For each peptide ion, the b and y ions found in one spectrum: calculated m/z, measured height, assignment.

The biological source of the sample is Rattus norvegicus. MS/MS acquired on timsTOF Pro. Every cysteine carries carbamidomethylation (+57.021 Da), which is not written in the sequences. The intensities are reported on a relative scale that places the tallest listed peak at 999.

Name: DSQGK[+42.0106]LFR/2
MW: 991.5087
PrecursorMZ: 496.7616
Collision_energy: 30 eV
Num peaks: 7
322.187 525 y2
331.125 999 b3
435.271 681 y3
558.252 836 b5
605.377 407 y4
662.398 969 y5
790.457 614 y6

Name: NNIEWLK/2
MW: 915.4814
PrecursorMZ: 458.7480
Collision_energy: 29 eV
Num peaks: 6
260.197 601 y2
446.276 943 y3
575.319 638 y4
688.403 527 y5
770.383 647 b6
802.446 999 y6

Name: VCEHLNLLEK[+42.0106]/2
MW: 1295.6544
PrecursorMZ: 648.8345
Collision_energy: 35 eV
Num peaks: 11
318.166 218 y2
431.250 209 y3
526.208 362 b4
544.334 51 y4
639.292 125 b5
753.335 525 b6
866.419 999 b7
908.520 297 y7
979.503 548 b8
1108.546 344 b9
1197.593 195 y9

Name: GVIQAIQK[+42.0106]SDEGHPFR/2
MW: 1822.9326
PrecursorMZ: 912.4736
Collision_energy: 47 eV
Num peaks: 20
270.181 226 b3
398.240 304 b4
419.240 999 y3
469.277 441 b5
556.299 160 y4
582.361 74 b6
613.320 445 y5
710.420 312 b7
742.363 300 y6
857.390 558 y7
880.525 195 b8
944.422 500 y8
967.557 242 b9
1114.528 293 y9
1211.627 195 b11
1242.586 203 y10
1355.670 180 y11
1405.707 168 b13
1426.707 105 y12
1554.766 203 y13

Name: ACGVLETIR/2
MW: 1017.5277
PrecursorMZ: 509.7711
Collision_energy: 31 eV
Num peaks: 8
288.203 384 y2
289.096 734 b3
389.251 384 y3
501.249 901 b5
518.293 147 y4
631.377 999 y5
730.446 196 y6
787.467 866 y7

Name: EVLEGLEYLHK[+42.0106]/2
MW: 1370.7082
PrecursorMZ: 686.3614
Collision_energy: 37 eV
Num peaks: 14
229.118 822 b2
326.182 892 y2
342.202 660 b3
439.266 601 y3
471.245 446 b4
528.266 349 b5
602.330 779 y4
731.372 542 y5
770.393 183 b7
844.456 435 y6
901.478 999 y7
1030.520 666 y8
1046.540 301 b9
1143.604 301 y9